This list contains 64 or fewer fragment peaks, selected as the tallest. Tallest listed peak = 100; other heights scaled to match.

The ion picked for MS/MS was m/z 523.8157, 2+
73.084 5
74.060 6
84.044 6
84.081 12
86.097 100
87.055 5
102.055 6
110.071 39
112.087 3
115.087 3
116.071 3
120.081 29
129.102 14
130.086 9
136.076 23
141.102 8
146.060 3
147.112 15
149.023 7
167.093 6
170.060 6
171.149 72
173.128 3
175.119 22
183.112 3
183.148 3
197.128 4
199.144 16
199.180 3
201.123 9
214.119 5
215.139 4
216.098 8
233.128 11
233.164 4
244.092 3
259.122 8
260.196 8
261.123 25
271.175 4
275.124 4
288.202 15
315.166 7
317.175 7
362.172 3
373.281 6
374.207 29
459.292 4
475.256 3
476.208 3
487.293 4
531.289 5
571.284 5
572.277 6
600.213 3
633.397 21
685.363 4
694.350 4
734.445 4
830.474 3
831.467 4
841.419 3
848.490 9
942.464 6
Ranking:
- VVNTPYLIK | almost certain, 99%
PTMs: none; Chemical formula: C50H83N11O13; Calculated mass: 1045.6172 Da; Precursor mass error: -0.3 ppm; Intensity explained: 62%; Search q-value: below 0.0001; Taxon: Schistosoma mansoni; Measured neutral mass: 1045.617 Da
Peak identities: 147.112 y1, 260.196 y2, 373.281 y3, 633.397 y5, 734.445 y6, 848.490 y7, 199.144 b2, 129.102 y1-H2O, 130.086 y1-NH3, 830.474 y7-H2O, 831.467 y7-NH3, 171.149 a2, 214.119 int VN, 216.098 int NT, 233.128 int PY-CO, 261.123 int PY, 315.166 int VNT, 362.172 int TPY, 374.207 int PYL, 475.256 int TPYL, 487.293 int PYLI, 74.060 immonium T, 84.081 immonium K-NH3, 86.097 immonium L/I, 87.055 immonium N, 136.076 immonium Y

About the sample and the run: The origin of the sample is Schistosoma mansoni. The sample: material: male head; time: adult, 45 days after mouse infection; sex: male. Proteolysis was carried out with trypsin.